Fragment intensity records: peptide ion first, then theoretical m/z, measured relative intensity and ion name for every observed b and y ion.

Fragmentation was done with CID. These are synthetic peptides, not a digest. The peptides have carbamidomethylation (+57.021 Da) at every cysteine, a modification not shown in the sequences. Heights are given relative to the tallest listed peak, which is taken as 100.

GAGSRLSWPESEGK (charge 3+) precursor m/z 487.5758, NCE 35
```text
147.113,1% [y1]
167.092,1% [y3^2]
186.087,1% [b3]
204.134,3% [y2]
215.114,1% [b5^2]
273.119,1% [b4]
275.129,1% [y5^2]
315.172,4% [b7^2]
323.656,61% [y6^2]
333.177,1% [y3]
408.212,29% [b8^2]
416.695,6% [y7^2]
420.209,4% [y4]
429.220,2% [b5]
456.738,4% [b9^2]
460.211,4% [y8^2]
516.753,1% [y9^2]
521.259,2% [b10^2]
542.305,2% [b6]
549.251,5% [y5]
564.775,1% [b11^2]
594.804,2% [y10^2]
629.297,10% [b12^2]
629.337,10% [b7]
638.320,5% [y11^2]
646.304,48% [y6]
657.807,3% [b13^2]
666.831,100% [y12^2]
702.349,1% [y13^2]
815.416,26% [b8]
832.384,3% [y7]
919.416,1% [y8]
```

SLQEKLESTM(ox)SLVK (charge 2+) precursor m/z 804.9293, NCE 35
```text
246.181,5% [y2]
329.182,9% [b3]
359.265,4% [y3]
391.210,1% [y7^2]
446.297,7% [y4]
455.731,2% [y8^2]
458.225,22% [b4]
458.243,22% [b8^2]
508.767,2% [b9^2]
512.273,2% [y9^2]
576.321,11% [y10^2]
582.284,9% [b10^2]
586.320,13% [b5]
593.333,22% [y5]
625.800,4% [b11^2]
640.842,13% [y11^2]
682.342,21% [b12^2]
694.380,21% [y6]
699.404,46% [b6]
704.871,26% [y12^2]
731.877,8% [b13^2]
761.413,14% [y13^2]
781.412,67% [y7]
828.446,36% [b7]
910.455,78% [y8]
915.478,16% [b8]
1016.526,8% [b9]
1023.539,100% [y9]
1151.634,43% [y10]
1163.561,9% [b10]
1250.593,4% [b11]
1280.677,24% [y11]
1363.677,12% [b12]
1408.735,3% [y12]
1462.746,17% [b13]
```

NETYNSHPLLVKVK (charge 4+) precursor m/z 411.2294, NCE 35
```text
125.430,1% [y3^3]
147.113,1% [y1]
158.453,1% [y4^3]
196.148,1% [y5^3]
237.176,5% [y4^2]
244.093,11% [b2]
246.181,2% [y2]
266.193,1% [y7^3]
340.890,2% [y9^3]
345.140,1% [b3]
350.260,1% [y6^2]
374.276,2% [y3]
378.905,4% [y10^3]
423.672,1% [b7^2]
433.259,28% [y11^3]
466.942,100% [y12^3]
467.316,100% [y8^2]
472.199,1% [b8^2]
473.345,3% [y4]
499.268,2% [b13^3]
509.956,3% [y13^3]
510.832,5% [y9^2]
528.741,2% [b9^2]
567.853,25% [y10^2]
585.283,1% [b10^2]
586.429,1% [y5]
622.247,1% [b5]
649.385,3% [y11^2]
699.513,1% [y6]
699.909,1% [y12^2]
709.279,1% [b6]
748.399,1% [b13^2]
796.565,1% [y7]
1169.559,1% [b10]
```

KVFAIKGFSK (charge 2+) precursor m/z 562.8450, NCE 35
```text
228.171,8% [b2]
234.145,5% [y2]
280.184,1% [b5^2]
340.211,2% [y6^2]
375.239,9% [b3]
375.729,9% [y7^2]
381.213,4% [y3]
438.235,31% [y4]
446.276,8% [b4]
449.263,31% [y8^2]
489.792,4% [b9^2]
498.797,72% [y9^2]
559.360,1% [b5]
566.330,3% [y5]
679.414,18% [y6]
687.455,12% [b6]
744.477,3% [b7]
750.451,28% [y7]
891.545,8% [b8]
897.519,100% [y8]
978.577,15% [b9]
996.588,48% [y9]
```

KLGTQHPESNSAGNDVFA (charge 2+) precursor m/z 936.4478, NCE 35
```text
299.208,1% [b3]
336.192,1% [y3]
400.255,1% [b4]
451.219,1% [y4]
528.314,2% [b5]
546.775,1% [b10^2]
565.262,1% [y5]
622.283,1% [y6]
625.810,2% [b12^2]
654.321,1% [b13^2]
665.373,26% [b6]
672.794,1% [y13^2]
693.320,2% [y7]
711.342,4% [b14^2]
736.824,1% [y14^2]
762.426,3% [b7]
768.856,35% [b15^2]
780.352,2% [y8]
787.348,2% [y15^2]
815.858,1% [y16^2]
818.390,100% [b16^2]
872.400,6% [y17^2]
891.924,61% [b17^2]
894.395,2% [y9]
978.500,2% [b9]
981.427,2% [y10]
1092.543,5% [b10]
1110.470,1% [y11]
1179.575,4% [b11]
1207.523,22% [y12]
1250.612,9% [b12]
1307.634,2% [b13]
1344.582,3% [y13]
1421.677,1% [b14]
1472.640,1% [y14]
1536.704,1% [b15]
1573.688,1% [y15]
1630.709,1% [y16]
1635.772,1% [b16]
1743.793,1% [y17]
```

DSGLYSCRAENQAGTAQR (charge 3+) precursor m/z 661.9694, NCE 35
```text
203.066,1% [b2]
238.135,1% [y4^2]
260.088,5% [b3]
302.164,1% [y6^2]
303.178,2% [y2]
366.193,1% [y7^2]
373.172,10% [b4]
374.215,6% [y3]
423.215,7% [y8^2]
470.203,1% [b8^2]
475.262,4% [y4]
487.736,1% [y9^2]
505.722,2% [b9^2]
523.255,1% [y10^2]
532.284,35% [y5]
536.235,10% [b5]
570.243,8% [b10^2]
601.305,5% [y11^2]
603.321,20% [y6]
623.267,8% [b6]
627.264,6% [b11^2]
681.321,12% [y12^2]
691.294,20% [b12^2]
724.837,29% [y13^2]
726.812,38% [b13^2]
731.379,5% [y7]
755.323,5% [b14^2]
783.298,2% [b7]
805.847,3% [b15^2]
806.368,100% [y14^2]
841.365,2% [b16^2]
845.422,6% [y8]
862.910,6% [y15^2]
891.421,14% [y16^2]
905.395,2% [b17^2]
939.399,2% [b8]
974.465,1% [y9]
1010.436,3% [b9]
1045.502,1% [y10]
1139.479,3% [b10]
1201.603,1% [y11]
1253.521,1% [b11]
1381.580,1% [b12]
1452.617,1% [b13]
```

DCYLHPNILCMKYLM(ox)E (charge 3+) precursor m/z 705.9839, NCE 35
```text
276.065,8% [b2]
295.096,10% [y2]
345.139,1% [b5^2]
350.173,1% [y5^2]
408.180,3% [y3]
415.693,2% [y6^2]
439.128,5% [b3]
450.687,3% [b7^2]
495.708,16% [y7^2]
507.229,24% [b8^2]
552.212,15% [b4]
552.250,15% [y8^2]
563.771,60% [b9^2]
571.243,7% [y4]
643.786,36% [b10^2]
665.814,1% [y10^2]
689.271,11% [b5]
699.338,10% [y5]
709.307,1% [b11^2]
714.340,2% [y11^2]
773.354,9% [b12^2]
782.870,14% [y12^2]
786.324,1% [b6]
830.379,30% [y6]
839.412,21% [y13^2]
854.886,11% [b13^2]
900.367,3% [b7]
911.428,67% [b14^2]
920.943,68% [y14^2]
984.946,100% [b15^2]
990.409,57% [y7]
1013.451,25% [b8]
1103.493,6% [y8]
1126.535,14% [b9]
1216.577,1% [y9]
1286.566,3% [b10]
1330.620,1% [y10]
1417.606,4% [b11]
1427.673,1% [y11]
```

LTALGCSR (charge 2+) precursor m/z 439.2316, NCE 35
```text
175.119,1% [y1]
215.139,33% [b2]
240.105,1% [y4^2]
262.151,3% [y2]
286.176,13% [b3]
296.647,1% [y5^2]
332.166,14% [y6^2]
382.690,6% [y7^2]
399.260,38% [b4]
422.182,10% [y3]
456.282,3% [b5]
479.203,95% [y4]
592.287,33% [y5]
616.312,2% [b6]
663.324,100% [y6]
703.344,1% [b7]
764.372,7% [y7]
```

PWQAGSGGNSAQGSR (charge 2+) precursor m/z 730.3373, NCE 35
```text
262.151,1% [y2]
284.139,39% [b2]
319.172,11% [y3]
360.175,1% [y7^2]
412.198,46% [b3]
447.231,11% [y4]
483.235,25% [b4]
489.223,1% [y11^2]
518.268,9% [y5]
524.742,1% [y12^2]
540.257,5% [b5]
588.771,10% [y13^2]
605.300,16% [y6]
627.289,11% [b6]
681.811,16% [y14^2]
684.310,3% [b7]
719.343,9% [y7]
741.331,1% [b8]
776.365,18% [y8]
833.386,52% [y9]
855.374,6% [b9]
920.418,37% [y10]
942.406,4% [b10]
977.440,93% [y11]
1013.444,3% [b11]
1048.477,100% [y12]
1141.502,9% [b12]
1176.535,66% [y13]
1198.524,2% [b13]
1285.556,3% [b14]
1362.615,1% [y14]
```

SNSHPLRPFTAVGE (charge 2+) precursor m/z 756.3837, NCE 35
```text
289.114,1% [b3]
304.150,3% [y3]
375.187,1% [y4]
426.173,22% [b4]
438.732,1% [y8^2]
445.236,1% [b8^2]
476.235,2% [y5]
495.274,1% [y9^2]
518.770,1% [b9^2]
523.226,1% [b5]
569.294,9% [b10^2]
604.812,64% [b11^2]
612.330,10% [y11^2]
623.304,1% [y6]
636.310,8% [b6]
654.346,100% [b12^2]
655.846,8% [y12^2]
682.857,24% [b13^2]
712.868,2% [y13^2]
720.356,22% [y7]
792.411,28% [b7]
876.457,10% [y8]
889.464,1% [b8]
989.541,3% [y9]
1036.532,7% [b9]
1086.594,83% [y10]
1137.580,3% [b10]
1208.617,7% [b11]
1223.653,2% [y11]
1307.686,2% [b12]
1310.685,1% [y12]
1364.707,1% [b13]
```

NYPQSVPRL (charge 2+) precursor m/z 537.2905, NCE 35
```text
242.666,1% [y4^2]
278.114,11% [b2]
286.182,1% [y5^2]
288.203,1% [y2]
350.211,1% [y6^2]
375.166,1% [b3]
385.256,15% [y3]
398.737,100% [y7^2]
471.743,7% [b8^2]
480.269,8% [y8^2]
484.324,2% [y4]
503.225,1% [b4]
571.356,4% [y5]
590.257,1% [b5]
689.325,6% [b6]
699.415,2% [y6]
786.378,1% [b7]
796.468,41% [y7]
942.479,1% [b8]
959.531,1% [y8]
```

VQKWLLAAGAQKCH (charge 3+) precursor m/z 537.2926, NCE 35
```text
156.077,1% [y1]
228.134,8% [b2]
286.634,1% [y4^2]
316.107,2% [y2]
322.153,1% [y5^2]
328.200,1% [b5^2]
350.663,5% [y6^2]
356.229,2% [b3]
384.742,1% [b6^2]
386.182,7% [y7^2]
420.261,1% [b7^2]
421.701,7% [y8^2]
444.202,3% [y3]
455.779,3% [b8^2]
478.243,7% [y9^2]
484.290,2% [b9^2]
542.309,1% [b4]
572.261,3% [y4]
583.838,1% [b11^2]
627.824,28% [y11^2]
643.298,3% [y5]
647.885,1% [b12^2]
655.393,2% [b5]
691.872,100% [y12^2]
700.320,11% [y6]
727.900,7% [b13^2]
755.901,5% [y13^2]
768.477,3% [b6]
771.357,5% [y7]
839.514,3% [b7]
842.394,4% [y8]
910.551,1% [b8]
955.478,1% [y9]
967.572,1% [b9]
1038.609,1% [b10]
1068.562,1% [y10]
1166.668,1% [b11]
1254.641,1% [y11]
1294.763,1% [b12]
```